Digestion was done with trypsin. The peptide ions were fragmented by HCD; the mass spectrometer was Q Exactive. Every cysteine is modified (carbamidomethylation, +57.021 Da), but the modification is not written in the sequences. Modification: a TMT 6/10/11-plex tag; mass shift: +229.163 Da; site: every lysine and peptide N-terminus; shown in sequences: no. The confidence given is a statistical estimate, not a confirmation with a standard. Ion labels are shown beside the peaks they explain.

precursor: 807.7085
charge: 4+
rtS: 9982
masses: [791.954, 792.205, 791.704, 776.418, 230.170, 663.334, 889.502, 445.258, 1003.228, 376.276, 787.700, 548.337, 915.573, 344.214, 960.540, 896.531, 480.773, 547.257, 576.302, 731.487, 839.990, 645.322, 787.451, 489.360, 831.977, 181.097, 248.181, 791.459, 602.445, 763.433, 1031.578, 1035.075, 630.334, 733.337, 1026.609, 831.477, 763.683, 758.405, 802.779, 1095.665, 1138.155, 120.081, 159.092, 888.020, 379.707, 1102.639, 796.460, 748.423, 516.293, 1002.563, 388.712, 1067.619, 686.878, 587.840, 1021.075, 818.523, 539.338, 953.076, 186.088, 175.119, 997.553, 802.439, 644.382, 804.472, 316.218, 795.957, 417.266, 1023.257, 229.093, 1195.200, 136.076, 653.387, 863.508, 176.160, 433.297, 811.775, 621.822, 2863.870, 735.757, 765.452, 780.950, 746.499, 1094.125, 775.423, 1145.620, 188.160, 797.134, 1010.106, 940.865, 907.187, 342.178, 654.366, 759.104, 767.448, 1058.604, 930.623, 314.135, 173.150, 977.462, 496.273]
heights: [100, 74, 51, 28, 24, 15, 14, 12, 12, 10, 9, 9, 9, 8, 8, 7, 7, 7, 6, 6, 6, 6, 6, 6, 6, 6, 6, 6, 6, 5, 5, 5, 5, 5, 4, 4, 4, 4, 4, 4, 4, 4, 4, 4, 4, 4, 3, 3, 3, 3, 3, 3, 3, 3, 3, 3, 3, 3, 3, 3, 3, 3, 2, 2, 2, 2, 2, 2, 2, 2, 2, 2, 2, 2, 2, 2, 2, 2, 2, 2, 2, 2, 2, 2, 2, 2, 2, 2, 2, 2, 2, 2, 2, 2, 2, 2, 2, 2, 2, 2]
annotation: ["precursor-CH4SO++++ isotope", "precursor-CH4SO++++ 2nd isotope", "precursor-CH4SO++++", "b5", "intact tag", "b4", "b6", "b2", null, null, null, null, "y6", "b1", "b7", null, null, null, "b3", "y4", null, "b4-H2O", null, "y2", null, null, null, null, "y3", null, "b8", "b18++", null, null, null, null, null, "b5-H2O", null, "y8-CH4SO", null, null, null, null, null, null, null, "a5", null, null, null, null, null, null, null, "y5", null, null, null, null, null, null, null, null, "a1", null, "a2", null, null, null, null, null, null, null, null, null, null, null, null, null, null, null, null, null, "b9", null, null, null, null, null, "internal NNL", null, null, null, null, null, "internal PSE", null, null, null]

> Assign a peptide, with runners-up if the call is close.
NTMSLLAANNLLAGLRGEPM[Oxidation]PSELKL (confidence 0.90)

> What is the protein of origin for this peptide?
Glyoxylate reductase/hydroxypyruvate reductase (GRHPR, Q9UBQ7), residues 303 to 328.

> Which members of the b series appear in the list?
b1, b2, b3, b4, b5, b6, b7, b8, b9 and b18.

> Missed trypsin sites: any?
No cut occurred after R16 and K25, so the count is 2.

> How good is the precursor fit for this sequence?
The theoretical m/z is 807.7029, which gives an error of +7.0 ppm.